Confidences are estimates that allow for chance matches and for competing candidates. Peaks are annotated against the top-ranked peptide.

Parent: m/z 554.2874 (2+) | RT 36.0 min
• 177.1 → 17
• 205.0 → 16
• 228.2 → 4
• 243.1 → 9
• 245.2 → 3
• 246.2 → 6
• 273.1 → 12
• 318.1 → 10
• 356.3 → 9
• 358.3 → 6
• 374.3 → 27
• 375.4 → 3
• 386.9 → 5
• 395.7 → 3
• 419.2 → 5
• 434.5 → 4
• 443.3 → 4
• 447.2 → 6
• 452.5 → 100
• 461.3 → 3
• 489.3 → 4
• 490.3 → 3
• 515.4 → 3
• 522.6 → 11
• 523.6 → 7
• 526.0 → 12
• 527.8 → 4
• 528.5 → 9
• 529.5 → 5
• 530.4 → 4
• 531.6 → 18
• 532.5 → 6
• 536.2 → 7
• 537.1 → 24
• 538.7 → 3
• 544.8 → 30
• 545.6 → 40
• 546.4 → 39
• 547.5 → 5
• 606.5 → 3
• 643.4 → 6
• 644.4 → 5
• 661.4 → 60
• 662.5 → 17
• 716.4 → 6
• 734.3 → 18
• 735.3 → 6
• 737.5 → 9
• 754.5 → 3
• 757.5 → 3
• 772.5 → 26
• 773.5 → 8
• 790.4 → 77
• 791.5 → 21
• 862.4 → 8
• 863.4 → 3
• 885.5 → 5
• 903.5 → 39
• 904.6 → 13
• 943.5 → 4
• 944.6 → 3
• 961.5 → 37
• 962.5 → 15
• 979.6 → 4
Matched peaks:
mz,ion
246.2,y2 +VK
374.3,y3 +K
489.3,y4 +D
661.4,y6 +DG
790.4,y7 +E
903.5,y8 +L
452.5,y8²⁺
526.0,y9²⁺ +F
205.0,b2 +GF
447.2,b4 +LE
734.3,b7 +DGD
862.4,b8 +K
961.5,b9 +V
228.2,y2-H2O
356.3,y3-H2O
643.4,y6-H2O
772.5,y7-H2O
885.5,y8-H2O
716.4,b7-H2O
943.5,b9-H2O
177.1,a2
419.2,a4
545.6,parent-H2O²⁺
375.4,y3+i
662.5,y6+i
735.3,b7+i
773.5,y7-H2O+i
791.5,y7+i
863.4,b8+i
904.6,y8+i
962.5,b9+i
Top candidate: GFLEDGDKVK
Assignment confidence: 0.99
Formula: C49H78N12O17
Precursor error: -0.5 ppm
Explained intensity: 70%
Backbone bonds with an ion: 8 of 9
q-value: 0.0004
Taxon: Bacteroides thetaiotaomicron
Residues the ladder does not order: D5-G6

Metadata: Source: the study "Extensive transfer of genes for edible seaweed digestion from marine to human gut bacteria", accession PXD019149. The biological source of the sample is Bacteroides thetaiotaomicron. Cells harvested in mid-exponential phase; soluble proteome by sonication, then SDS-PAGE with 10 gel slices and trypsin digestion; nano-UPLC C18 reversed-phase on LTQ-Orbitrap. The sample: strain: 3731. The digestion used trypsin. Tandem mass spectra were obtained on LTQ Orbitrap Classic by means of CID fragmentation. Low-resolution MS/MS; allow 0.5 m/z on fragment masses.